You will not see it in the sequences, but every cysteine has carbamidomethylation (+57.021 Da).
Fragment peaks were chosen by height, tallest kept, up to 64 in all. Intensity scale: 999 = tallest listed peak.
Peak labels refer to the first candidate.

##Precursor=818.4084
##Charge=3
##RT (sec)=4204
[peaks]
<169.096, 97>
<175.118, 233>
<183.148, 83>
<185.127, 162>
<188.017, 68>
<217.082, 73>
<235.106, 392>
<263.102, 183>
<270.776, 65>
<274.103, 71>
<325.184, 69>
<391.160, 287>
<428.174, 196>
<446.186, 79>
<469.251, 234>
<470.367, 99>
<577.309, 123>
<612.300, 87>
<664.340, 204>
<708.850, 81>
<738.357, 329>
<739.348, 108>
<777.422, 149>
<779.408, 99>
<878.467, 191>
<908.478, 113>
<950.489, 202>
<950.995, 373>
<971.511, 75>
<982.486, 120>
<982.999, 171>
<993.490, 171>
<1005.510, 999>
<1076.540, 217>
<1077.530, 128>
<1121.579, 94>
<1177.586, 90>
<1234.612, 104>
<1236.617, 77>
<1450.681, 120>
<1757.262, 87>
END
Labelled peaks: y1+ = 175.118; y5+ = 577.309; y6+ = 664.340; y7+ = 777.422; y8+ = 878.467; y9+ = 993.490; y10+ = 1121.579; y11+ = 1236.617; y17++ = 982.486; b2+ = 263.102; b3+ = 391.160; y17-CH4SO++ = 950.489; a2+ = 235.106; internal QVP = 325.184; y17-CH4SO++ isotope = 950.995
Match: DFQVPM[Oxidation]RVEVDKDTLSPTFGR (confident, 99%)
Formula: C107H169N29O35S | Theoretical neutral mass: 2452.2057 Da | Explained intensity: 42% | Cleavages seen: 11 of 20 | From protein: DNA-directed RNA polymerase subunit alpha (rpoA, A0A0K2G9L2) | Protein positions: 7-27 | Species: Nitrospira moscoviensis | Observed mass: 2452.203 Da | Stretches of unproven order: D1-F2, P5-V10, P17-G20

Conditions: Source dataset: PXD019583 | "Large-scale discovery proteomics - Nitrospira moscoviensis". Taxon: Nitrospira moscoviensis. Conditions of this sample: run type: fraction series; strain: M-1; genome: NZ_CP011801.1; material: cells; medium: NOB mineral salts medium with nitrite; setting: membrane bioreactor, steady state; extract: soluble protein fraction, high pH reversed-phase fractionated; fraction: high pH fraction 6. The protease here was trypsin. Which instrument? Q Exactive.